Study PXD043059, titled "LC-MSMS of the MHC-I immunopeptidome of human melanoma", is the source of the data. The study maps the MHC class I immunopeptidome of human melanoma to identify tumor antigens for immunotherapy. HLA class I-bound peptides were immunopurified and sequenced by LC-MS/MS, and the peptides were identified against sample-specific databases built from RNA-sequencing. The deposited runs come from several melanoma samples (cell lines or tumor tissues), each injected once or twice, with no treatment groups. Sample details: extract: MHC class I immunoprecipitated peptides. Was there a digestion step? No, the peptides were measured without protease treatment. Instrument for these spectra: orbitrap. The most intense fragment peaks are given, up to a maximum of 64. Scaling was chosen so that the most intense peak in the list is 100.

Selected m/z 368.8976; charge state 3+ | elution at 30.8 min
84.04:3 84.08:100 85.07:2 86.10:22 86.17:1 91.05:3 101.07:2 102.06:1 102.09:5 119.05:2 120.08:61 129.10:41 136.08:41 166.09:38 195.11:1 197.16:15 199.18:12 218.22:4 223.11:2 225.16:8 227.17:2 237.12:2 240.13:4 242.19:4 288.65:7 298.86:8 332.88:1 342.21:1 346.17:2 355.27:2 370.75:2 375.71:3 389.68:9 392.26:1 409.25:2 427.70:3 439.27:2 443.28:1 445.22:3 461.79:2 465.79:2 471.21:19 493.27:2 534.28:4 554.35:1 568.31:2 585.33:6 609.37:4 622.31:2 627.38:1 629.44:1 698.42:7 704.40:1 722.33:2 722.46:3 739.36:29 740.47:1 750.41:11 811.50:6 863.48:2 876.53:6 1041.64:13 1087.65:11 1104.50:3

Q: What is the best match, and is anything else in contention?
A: KIIKEKQAF (99%)

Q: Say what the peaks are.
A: 166.09 is y1 +F, 237.12 is y2 +A, 493.27 is y4 +KQ, 622.31 is y5 +E, 750.41 is y6 +K, 375.71 is y6++, 242.19 is b2 +KI, 355.27 is b3 +I, 370.75 is b6++ +KEK, 225.16 is b2-NH3, 461.79 is b8-NH3++, 84.04 is E-H2O immonium, 84.08 is K-NH3 immonium, 86.10 is L/I immonium, 101.07 is Q immonium, 102.06 is E immonium, 120.08 is F immonium